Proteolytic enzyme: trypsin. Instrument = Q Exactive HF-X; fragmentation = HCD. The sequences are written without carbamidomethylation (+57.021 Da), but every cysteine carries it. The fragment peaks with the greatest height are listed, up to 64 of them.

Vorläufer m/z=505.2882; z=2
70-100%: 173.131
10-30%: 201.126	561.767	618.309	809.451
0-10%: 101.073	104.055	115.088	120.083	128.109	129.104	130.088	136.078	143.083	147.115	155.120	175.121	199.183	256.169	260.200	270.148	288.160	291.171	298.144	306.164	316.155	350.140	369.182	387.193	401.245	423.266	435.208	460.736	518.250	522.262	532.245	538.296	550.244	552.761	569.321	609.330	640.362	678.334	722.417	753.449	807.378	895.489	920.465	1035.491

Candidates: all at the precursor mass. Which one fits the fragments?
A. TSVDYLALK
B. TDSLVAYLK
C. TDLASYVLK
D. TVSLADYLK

Candidate D, TVSLADYLK. b and y ions matched to peaks: 4 for A, 3 for B, 2 for C and 10 for D.

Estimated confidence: 99%
Interpreted peaks: 129.104 (y1-18); 130.088 (y1-17); 136.078 (imm. Y); 147.115 (y1); 173.131 (a2); 201.126 (b2); 260.200 (y2); 270.148 (b3-18); 288.160 (b3); 350.140 (int. ADY); 387.193 (int. SLAD); 401.245 (b4); 423.266 (y3); 538.296 (y4); 609.330 (y5); 722.417 (y6); 809.451 (y7)